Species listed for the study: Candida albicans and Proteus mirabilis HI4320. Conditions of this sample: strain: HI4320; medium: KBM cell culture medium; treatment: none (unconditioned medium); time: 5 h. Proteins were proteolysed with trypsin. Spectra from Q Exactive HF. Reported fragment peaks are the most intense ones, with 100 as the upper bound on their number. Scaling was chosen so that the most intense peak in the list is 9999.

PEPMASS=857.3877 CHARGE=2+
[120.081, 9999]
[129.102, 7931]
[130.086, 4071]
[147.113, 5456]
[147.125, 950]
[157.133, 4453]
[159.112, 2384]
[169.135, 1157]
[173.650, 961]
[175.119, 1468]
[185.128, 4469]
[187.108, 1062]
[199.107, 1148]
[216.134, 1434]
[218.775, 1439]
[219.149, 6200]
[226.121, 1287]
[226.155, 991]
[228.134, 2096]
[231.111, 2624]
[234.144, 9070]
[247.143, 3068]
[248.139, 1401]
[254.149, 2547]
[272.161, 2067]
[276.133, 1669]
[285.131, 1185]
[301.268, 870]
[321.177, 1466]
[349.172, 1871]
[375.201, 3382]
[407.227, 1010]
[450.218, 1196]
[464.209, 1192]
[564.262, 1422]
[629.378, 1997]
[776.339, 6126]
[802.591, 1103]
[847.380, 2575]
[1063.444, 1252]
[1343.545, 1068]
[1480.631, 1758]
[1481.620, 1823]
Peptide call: FVQFETDAPDNESSK - very strong, 99%
Modifications: none | Molecular formula: C74H108N18O29 | Monoisotopic mass: 1712.7530 Da | Mass error: +4.6 ppm | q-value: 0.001 | Source protein: Exported protein (PMI3602, B4EX01) | Protein positions: 116-130 | Protein's organism: Proteus mirabilis | Neutral mass: 1712.761 Da
Explained peaks:
y1: 147.11
y2: 234.14
y3: 321.18
y4: 450.22
y5: 564.26
y7: 776.34
y8: 847.38
y10: 1063.44
b2: 247.14
b3: 375.20
b13: 1480.63
y1-18: 129.10
y1-17: 130.09
y2-18: 216.13
a2: 219.15
int. VQ: 228.13
int. QF-28: 248.14
int. QF: 276.13
immonium F: 120.08